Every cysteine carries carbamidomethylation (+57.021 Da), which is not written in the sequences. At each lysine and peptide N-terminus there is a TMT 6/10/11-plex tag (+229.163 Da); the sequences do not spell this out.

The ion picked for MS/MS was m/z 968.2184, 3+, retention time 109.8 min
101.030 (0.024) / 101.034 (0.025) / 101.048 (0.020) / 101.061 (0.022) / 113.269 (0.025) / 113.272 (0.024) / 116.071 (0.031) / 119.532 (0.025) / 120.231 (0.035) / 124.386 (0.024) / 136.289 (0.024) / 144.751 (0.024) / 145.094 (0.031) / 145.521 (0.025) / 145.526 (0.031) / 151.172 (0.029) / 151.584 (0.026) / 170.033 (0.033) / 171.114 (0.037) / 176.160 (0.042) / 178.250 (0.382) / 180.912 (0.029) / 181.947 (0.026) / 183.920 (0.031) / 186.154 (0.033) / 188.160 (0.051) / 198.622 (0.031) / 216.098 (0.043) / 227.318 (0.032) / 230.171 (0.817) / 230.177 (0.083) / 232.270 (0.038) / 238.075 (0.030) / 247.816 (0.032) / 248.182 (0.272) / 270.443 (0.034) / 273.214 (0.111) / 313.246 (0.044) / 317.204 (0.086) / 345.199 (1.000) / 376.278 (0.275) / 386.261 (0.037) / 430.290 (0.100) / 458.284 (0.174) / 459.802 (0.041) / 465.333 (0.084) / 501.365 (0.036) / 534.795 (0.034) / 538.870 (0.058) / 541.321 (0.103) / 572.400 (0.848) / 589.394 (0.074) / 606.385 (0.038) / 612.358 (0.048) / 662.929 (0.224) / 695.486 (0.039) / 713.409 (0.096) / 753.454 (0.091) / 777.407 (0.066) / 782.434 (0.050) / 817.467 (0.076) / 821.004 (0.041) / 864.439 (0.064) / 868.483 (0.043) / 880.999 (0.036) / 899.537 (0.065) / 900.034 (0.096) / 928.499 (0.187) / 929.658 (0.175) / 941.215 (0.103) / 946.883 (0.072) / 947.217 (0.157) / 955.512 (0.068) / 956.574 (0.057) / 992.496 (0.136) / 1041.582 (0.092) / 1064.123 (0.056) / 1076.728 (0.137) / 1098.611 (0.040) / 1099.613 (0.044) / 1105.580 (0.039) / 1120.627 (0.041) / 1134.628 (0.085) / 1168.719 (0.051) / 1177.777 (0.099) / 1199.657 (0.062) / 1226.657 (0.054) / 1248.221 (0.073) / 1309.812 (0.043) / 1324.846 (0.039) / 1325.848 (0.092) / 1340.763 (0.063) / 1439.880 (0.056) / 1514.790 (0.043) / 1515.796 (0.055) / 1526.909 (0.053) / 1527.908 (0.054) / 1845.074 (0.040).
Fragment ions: int IG at 171.114, int SQ at 216.098, whole tag at 230.171, a1+ at 317.204, b1+ at 345.199, y1+ at 376.278, a2+ at 430.290, b2+ at 458.284, y4++ at 465.333, y5++ at 538.870, b3-CH4SO+ at 541.321, y3+ at 572.400, y6++ at 589.394, int TFK at 606.385, b4-CH4SO+ at 612.358, y7++ at 662.929, b5-CH4SO+ at 713.409, int FTFK at 753.454, b5+ at 777.407, b6+ at 864.439, y12++ at 899.537, y12++ 13C at 900.034, b7-CH4SO+ at 928.499, y4+ at 929.658, parent-CH4SO+++ at 946.883, parent-CH4SO+++ 13C at 947.217, b7+ at 992.496, b8-CH4SO+ at 1041.582, y5+ at 1076.728, b9-CH4SO+ at 1098.611, b9-CH4SO+ 13C at 1099.613, b8+ at 1105.580, y6+ at 1177.777, b10-CH4SO+ at 1199.657, y7+ at 1324.846, y8+ at 1439.880, b13-CH4SO+ at 1514.790, b13-CH4SO+ 13C at 1515.796, y9+ at 1526.909, y9+ 13C at 1527.908
Ranking:
- N[+0.9840]LM[+15.9949]ATSQIGTLSDFTFKPVK (99%)
Molecular formula: C123[13C]12H219N26[15N]3O38S
Calculated mass: 2901.6130 Da
Precursor error: +7.0 ppm
Matched intensity: 66%
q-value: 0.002
Organism: Desulfitobacterium hafniense
Measured neutral mass: 2901.633 Da

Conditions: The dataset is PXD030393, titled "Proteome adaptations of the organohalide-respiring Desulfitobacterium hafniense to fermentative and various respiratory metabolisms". The sample was obtained from Desulfitobacterium hafniense DCB-2. Digestion protease: trypsin. Fragmentation was carried out by HCD, with Orbitrap Fusion Lumos as the instrument.